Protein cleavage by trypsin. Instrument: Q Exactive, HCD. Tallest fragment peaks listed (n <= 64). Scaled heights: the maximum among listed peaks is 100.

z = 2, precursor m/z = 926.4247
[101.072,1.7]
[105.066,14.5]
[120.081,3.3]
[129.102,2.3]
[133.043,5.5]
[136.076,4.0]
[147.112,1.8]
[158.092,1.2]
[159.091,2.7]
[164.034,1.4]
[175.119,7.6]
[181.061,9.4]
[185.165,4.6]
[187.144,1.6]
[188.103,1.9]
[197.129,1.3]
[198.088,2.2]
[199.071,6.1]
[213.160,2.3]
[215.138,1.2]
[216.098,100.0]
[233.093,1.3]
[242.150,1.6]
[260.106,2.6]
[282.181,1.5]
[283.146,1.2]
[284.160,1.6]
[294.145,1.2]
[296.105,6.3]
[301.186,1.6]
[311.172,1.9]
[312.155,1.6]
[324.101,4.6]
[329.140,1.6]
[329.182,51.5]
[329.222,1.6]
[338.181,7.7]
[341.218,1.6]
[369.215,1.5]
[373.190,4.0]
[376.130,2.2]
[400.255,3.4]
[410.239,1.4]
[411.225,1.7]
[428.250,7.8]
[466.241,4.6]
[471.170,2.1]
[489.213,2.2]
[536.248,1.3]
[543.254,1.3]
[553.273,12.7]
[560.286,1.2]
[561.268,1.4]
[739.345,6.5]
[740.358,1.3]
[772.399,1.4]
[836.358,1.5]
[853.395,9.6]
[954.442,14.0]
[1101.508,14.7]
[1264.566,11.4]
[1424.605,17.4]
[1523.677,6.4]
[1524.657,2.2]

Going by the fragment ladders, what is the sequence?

The precursor m/z of 926.4247 at charge 2+ translates to a neutral mass of 1850.835 Da.

Starting from water plus a proton (19.018), the y series reads from the C-terminus:
y1 175.119: +156.101 = R
y2 338.181: +163.062 = Y
y3 466.241: +128.060 = Q
y4 553.273: +87.032 = S
y5 739.345: +186.072 = W
y6 853.395: +114.050 = N
y7 954.442: +101.047 = T
y8 1101.508: +147.066 = F
y9 1264.566: +163.058 = Y
y10 1424.605: +160.039 = C(+57.02)
y11 1523.677: +99.072 = V
MH+ minus the last y ion: 328.17 = a gap, not read here

b fragments, read from the N-terminus, starting with one proton (1.007):
b2 216.098: +215.091 = tentatively N + T, or Q + S, order unknown
b3 329.182: +113.084 = L/I
b4 428.250: +99.068 = V

That gives [gap 215.091]LVC[Carbamidomethyl]YFTNWSQYR; these steps do not settle the rest. L = Leu or Ile.

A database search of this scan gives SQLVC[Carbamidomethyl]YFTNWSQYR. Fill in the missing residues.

SQ accounts for the 215.091 gap (calc. 215.091).
Whole peptide: calculated 1850.841 Da, measured 1850.835.

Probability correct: 0.99
Matched peaks:
y1+	175.119
y2+	338.181
y3+	466.241
y4+	553.273
y5+	739.345
y6+	853.395
y7+	954.442
y8+	1101.508
y9+	1264.566
y10+	1424.605
y11+	1523.677
b2+	216.098
b3+	329.182
b4+	428.250
y1-NH3+	158.092
y4-NH3+	536.248
b2-H2O+	198.088
b2-NH3+	199.071
b3-H2O+	311.172
b3-NH3+	312.155
b4-H2O+	410.239
b4-NH3+	411.225
a2+	188.103
a3+	301.186
a4+	400.255
internal-LV-CO	185.165
internal-LV	213.160
internal-QL	242.150
internal-VC[Carbamidomethyl]	260.106
internal-C[Carbamidomethyl]Y-CO	296.105
internal-C[Carbamidomethyl]Y	324.101
internal-QLV	341.218
internal-LVC[Carbamidomethyl]	373.190
internal-C[Carbamidomethyl]YF	471.170
imm(Q)	101.072
imm(F)	120.081
imm(C(cam))	133.043
imm(Y)	136.076
imm(W)	159.091